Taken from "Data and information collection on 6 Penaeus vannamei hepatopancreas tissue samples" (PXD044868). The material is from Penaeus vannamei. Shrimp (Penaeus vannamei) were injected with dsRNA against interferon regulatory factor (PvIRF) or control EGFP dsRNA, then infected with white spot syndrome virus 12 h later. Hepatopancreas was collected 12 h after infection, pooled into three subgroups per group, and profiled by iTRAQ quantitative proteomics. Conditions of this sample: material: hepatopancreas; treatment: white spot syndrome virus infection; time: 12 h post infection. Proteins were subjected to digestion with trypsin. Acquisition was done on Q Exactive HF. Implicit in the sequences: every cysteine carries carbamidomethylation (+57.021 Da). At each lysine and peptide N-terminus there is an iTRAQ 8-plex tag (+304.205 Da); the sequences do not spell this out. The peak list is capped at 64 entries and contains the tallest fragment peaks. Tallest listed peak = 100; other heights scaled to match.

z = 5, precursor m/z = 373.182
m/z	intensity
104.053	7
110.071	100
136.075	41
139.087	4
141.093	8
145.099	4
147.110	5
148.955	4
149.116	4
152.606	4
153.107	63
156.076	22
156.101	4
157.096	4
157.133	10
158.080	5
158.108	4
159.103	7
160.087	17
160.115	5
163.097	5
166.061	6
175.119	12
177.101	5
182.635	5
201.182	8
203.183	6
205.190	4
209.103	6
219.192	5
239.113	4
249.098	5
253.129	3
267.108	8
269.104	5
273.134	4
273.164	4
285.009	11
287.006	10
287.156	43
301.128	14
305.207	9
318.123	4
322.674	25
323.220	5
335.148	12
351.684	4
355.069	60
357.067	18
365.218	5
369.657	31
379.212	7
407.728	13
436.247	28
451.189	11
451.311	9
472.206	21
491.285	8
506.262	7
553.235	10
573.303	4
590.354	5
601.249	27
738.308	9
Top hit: MHAIGFYHEHCR - almost certain
Mods: only the fixed ones; Chemical formula: C75[13C]7H120N25[15N]O20S2; Calculated monoisotopic mass: 1860.8819 Da; Neutral mass: 1860.874 Da; Termini: one end was not made by the enzyme; Stretches of unproven order: none
Marked peaks:
Imm-M	104.05
Imm-H	110.07
Imm-Y	136.08
y1	175.12
internal HA	209.10
internal HE-CO	239.11
internal HE-H2O	249.10
internal HE	267.11
b2(2+)	287.16
y4(2+)	301.13
y2-NH3	318.12
b3(2+)	322.67
y2	335.15
y5(2+)	369.66
b5(2+)	407.73
b1	436.25
y6(2+)	451.19
y3	472.21
y8(2+)	553.24
b2	573.30
y4	601.25
y5	738.31